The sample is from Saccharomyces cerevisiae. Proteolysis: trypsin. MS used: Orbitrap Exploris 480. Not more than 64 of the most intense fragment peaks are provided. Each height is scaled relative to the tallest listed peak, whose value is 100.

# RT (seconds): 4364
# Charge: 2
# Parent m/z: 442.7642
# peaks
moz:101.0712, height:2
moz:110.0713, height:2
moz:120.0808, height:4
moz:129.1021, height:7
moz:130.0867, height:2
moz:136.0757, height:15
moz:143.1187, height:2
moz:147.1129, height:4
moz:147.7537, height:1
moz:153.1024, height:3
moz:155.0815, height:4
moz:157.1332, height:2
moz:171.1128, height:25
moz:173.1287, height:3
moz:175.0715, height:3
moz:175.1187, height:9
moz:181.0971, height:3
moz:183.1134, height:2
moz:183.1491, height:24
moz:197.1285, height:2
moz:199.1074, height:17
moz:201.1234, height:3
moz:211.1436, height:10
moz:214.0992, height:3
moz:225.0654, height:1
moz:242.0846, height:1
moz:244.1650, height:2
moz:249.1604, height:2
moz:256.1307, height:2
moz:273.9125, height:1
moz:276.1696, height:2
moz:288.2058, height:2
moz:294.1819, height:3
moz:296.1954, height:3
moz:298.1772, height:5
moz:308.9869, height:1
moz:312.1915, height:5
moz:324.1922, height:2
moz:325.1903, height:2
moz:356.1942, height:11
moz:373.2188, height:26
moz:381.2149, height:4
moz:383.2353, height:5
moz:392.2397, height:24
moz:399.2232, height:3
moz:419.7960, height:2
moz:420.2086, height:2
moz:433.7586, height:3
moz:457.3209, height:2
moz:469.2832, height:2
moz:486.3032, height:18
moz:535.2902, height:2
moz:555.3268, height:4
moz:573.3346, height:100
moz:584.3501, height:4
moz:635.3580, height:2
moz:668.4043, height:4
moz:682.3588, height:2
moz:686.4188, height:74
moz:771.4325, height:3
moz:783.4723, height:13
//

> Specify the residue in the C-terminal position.
R, arginine.

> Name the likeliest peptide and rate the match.
TPLSLPTR
P(correct): 99%

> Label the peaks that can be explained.
171.11 [a2]; 173.13 [internal-LS-CO]; 175.12 [y1]; 181.10 [b2-H2O]; 183.11 [internal-LS-H2O]; 183.15 [internal-PL-CO]; 199.11 [b2]; 201.12 [internal-LS]; 211.14 [internal-PL]; 276.17 [y2]; 294.18 [b3-H2O]; 298.18 [internal-PLS]; 312.19 [b3]; 356.19 [y3-NH3]; 373.22 [y3]; 381.21 [b4-H2O]; 383.24 [y7-H2O++]; 392.24 [y7++]; 399.22 [b4]; 433.76 [parent-H2O++]; 486.30 [y4]; 555.33 [y5-H2O]; 573.33 [y5]; 668.40 [y6-H2O]; 686.42 [y6]; 783.47 [y7]

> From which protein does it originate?
Cytochrome b-c1 complex subunit 1, mitochondrial (COR1, P07256), residues 172 to 179.

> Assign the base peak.
At m/z 573.3346: y5, corresponding to the last 5 residues (SLPTR), charge 1+.